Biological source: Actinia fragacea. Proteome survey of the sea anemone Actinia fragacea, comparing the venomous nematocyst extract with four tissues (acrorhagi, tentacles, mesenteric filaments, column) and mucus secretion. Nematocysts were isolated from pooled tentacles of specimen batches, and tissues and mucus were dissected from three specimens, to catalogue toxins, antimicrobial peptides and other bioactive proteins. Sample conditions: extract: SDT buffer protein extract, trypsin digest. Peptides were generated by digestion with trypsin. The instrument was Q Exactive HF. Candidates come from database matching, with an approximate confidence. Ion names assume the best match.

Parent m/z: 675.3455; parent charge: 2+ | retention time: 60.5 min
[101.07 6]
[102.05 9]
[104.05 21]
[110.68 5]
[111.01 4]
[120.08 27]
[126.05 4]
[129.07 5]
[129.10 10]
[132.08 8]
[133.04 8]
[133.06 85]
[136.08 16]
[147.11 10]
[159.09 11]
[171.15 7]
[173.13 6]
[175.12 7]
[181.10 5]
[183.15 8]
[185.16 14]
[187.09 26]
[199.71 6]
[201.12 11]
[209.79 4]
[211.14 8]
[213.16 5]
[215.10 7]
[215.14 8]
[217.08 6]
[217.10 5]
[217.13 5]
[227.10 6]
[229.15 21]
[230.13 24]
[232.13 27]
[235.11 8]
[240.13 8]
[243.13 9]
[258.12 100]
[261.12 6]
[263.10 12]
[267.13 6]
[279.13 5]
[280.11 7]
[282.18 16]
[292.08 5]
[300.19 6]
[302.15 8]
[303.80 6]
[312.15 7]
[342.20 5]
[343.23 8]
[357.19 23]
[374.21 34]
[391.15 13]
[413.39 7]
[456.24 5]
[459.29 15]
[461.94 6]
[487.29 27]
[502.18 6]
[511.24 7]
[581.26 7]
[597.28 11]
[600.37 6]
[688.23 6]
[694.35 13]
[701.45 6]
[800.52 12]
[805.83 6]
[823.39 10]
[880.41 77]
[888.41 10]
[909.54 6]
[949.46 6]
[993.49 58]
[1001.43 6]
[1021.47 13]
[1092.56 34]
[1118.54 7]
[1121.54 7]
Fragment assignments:
102.05 imm E
136.08 imm Y
159.09 imm W
175.12 y1
230.13 a2
258.12 b2
357.19 b3
581.26 y4
694.35 y5
823.39 y6
880.41 y7
993.49 y8
1092.56 y9
Leading candidate: AWVLGEIENYR
Confidence in the match: 99%
Mods: none
Chemical formula: C62H92N16O18
Calculated mass: 1348.6776 Da
Error: -0.8 ppm
Measured neutral mass: 1348.676 Da
Order taken from the database: A1-W2, E8-Y10